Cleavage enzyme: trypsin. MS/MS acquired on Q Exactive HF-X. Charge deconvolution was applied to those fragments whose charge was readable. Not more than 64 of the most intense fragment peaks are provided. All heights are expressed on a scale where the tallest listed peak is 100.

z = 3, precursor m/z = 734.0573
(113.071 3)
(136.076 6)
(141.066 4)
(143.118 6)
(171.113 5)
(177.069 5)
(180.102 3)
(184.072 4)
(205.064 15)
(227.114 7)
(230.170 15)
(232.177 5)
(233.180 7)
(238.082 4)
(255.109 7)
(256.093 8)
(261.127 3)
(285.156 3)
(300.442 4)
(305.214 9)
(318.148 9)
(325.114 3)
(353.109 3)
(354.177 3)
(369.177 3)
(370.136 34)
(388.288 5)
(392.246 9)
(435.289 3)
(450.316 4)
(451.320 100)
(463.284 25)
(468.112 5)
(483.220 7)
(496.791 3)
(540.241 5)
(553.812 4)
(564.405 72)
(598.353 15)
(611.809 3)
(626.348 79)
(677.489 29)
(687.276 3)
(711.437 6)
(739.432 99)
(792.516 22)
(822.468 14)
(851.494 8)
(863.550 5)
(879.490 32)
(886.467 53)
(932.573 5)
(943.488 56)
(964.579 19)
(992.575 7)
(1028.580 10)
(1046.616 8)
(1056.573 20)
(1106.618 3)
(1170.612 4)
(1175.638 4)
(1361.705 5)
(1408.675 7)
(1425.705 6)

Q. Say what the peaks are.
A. 136.076 is Y immonium | 143.118 is int(GL-CO) | 171.113 is int(GL) | 177.069 is int(M[+15.9949]G-CO) | 205.064 is int(M[+15.9949]G) | 261.127 is int(LM[+15.9949]) | 285.156 is int(GLN) | 305.214 is whole tag | 318.148 is int(LM[+15.9949]G) | 392.246 is b1 | 435.289 is a2 | 451.320 is y1 | 463.284 is b2 | 468.112 is int(NS[+79.9663]AD) | 564.405 is y2 | 598.353 is a3 | 626.348 is b3 | 677.489 is y3 | 711.437 is a4 | 739.432 is b4 | 792.516 is y4 | 822.468 is b5-CH4SO | 863.550 is y5 | 879.490 is b6-CH4SO | 886.467 is b5 | 932.573 is y6-H3PO4 | 943.488 is b6 | 992.575 is b7-CH4SO | 1028.580 is a7 | 1046.616 is y7-H3PO4 | 1056.573 is b7 | 1106.618 is b8-CH4SO | 1170.612 is b8 | 1425.705 is b11-H3PO4

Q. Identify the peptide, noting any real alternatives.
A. [+304.2071]-SAYLM[+15.9949]GLNS[+79.9663]ADLLK[+304.2071] (very high, 99%)